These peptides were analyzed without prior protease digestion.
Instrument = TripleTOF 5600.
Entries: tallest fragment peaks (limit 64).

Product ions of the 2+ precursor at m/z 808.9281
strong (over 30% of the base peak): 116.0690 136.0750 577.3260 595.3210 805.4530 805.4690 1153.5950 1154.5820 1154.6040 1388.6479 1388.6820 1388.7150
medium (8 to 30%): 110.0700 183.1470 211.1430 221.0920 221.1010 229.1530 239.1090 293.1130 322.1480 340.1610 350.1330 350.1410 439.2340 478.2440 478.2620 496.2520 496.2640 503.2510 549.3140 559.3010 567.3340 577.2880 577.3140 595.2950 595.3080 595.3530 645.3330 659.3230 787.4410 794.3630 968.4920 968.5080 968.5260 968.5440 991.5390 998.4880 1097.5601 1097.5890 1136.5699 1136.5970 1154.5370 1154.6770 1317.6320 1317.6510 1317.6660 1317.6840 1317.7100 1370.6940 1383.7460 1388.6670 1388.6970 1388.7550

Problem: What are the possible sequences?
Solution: GVTHTVPIYEGYALP
Estimated confidence: almost certain

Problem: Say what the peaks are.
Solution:
imm. H: 110.0700
y1: 116.0690
imm. Y: 136.0750
y2-H2O: 211.1430
y2: 229.1530
int(THT-H2O): 322.1480
int(THT): 340.1610
int(YEG): 350.1330
int(VTHT): 439.2340
b5-H2O: 478.2440
b5: 496.2520
int(PIYE): 503.2510
b6-H2O: 577.3140
b6: 595.3210
b12++: 659.3230
b8-H2O: 787.4410
y7-H2O: 794.3630
b8: 805.4530
b9: 968.5260
b10: 1097.5601
b11-H2O: 1136.5699
b11: 1154.5820
b12: 1317.6510
b13-H2O: 1370.6940
b13: 1388.6820

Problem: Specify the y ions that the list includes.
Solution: y1 and y2.